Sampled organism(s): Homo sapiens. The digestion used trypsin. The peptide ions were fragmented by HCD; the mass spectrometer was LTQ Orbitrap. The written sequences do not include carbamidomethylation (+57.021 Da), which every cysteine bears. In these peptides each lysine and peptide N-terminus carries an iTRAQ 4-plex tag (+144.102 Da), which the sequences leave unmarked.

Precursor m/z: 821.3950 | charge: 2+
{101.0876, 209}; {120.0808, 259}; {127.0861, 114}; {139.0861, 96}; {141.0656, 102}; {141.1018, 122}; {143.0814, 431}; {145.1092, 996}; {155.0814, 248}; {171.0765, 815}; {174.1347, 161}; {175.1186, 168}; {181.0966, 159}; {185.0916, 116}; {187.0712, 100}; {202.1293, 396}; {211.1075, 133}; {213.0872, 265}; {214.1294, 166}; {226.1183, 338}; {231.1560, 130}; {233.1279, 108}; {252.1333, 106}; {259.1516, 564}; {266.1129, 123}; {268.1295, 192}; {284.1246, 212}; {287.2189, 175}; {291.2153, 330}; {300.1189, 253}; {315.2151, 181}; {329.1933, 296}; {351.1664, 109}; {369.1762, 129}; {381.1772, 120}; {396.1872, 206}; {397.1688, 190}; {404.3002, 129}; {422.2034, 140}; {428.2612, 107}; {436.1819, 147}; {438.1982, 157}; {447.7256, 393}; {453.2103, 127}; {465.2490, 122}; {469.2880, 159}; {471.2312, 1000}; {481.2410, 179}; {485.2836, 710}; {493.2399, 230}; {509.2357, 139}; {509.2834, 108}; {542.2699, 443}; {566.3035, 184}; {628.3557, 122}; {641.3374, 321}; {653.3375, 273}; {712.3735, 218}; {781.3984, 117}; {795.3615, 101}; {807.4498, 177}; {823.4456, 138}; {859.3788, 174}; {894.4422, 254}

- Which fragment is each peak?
  471.2312  b3
145.1092  tag ion
259.1516  b1
542.2699  b4
641.3374  b5
712.3735  b6
284.1246  internal PDA
859.3788  y6
175.1186  y1
422.2034  y3-NH3
231.1560  a1

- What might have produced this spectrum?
  NPDAVAAPYCYTR 99%

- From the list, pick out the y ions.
  y1 and y6.